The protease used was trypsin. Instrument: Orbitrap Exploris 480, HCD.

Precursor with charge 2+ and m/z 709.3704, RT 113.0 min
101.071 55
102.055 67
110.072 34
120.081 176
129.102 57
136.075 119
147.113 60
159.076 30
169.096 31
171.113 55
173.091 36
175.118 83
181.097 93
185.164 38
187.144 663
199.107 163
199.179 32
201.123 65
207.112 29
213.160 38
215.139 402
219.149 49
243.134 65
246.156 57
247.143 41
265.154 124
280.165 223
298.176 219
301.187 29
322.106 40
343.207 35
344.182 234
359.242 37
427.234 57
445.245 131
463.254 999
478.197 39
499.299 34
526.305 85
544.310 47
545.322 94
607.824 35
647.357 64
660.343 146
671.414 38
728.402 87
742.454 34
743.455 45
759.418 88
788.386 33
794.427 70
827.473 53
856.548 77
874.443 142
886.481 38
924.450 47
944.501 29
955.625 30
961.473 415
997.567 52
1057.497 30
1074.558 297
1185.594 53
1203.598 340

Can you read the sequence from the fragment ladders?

The precursor at m/z 709.3704 with charge 2+ has a neutral mass of 1416.726 Da.

Take water plus a proton (19.018) as the start and read the y series from the C-terminus:
y1 175.118: +156.100 = R
y2 246.156: +71.038 = A
y3 359.242: +113.086 = L/I
y4 545.322: +186.080 = W
y5 660.343: +115.021 = D
y6 759.418: +99.075 = V
y7 874.443: +115.025 = D
y8 961.473: +87.030 = S
y9 1074.558: +113.085 = L/I
y10 1203.598: +129.040 = E
From: last y ion; to: whole peptide (MH+); difference: 214.14 = maybe L/I + T; order not shown

We read the b series from the N-terminus, starting from a proton (1.007):
b2 215.139: +214.132 = maybe L/I + T; order not shown
b3 344.182: +129.043 = E

Reading, N- to C-terminus: [gap 214.132]ELSDVDWLAR (unresolved stretches are given as masses). Mass does not tell L from I, so L stands for either.

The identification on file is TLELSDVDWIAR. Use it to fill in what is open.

214.132 Da is TL, whose residues add up to 214.132.
Total: 1416.725 Da calculated, 1416.726 Da from the precursor.

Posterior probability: 99%
Peak labels: 175.118 y1, 246.156 y2, 359.242 y3, 545.322 y4, 660.343 y5, 759.418 y6, 874.443 y7, 961.473 y8, 1074.558 y9, 1203.598 y10, 215.139 b2, 344.182 b3, 1185.594 y10-H2O, 187.144 a2, 201.123 internal LS, 243.134 internal LE, 102.055 imm. E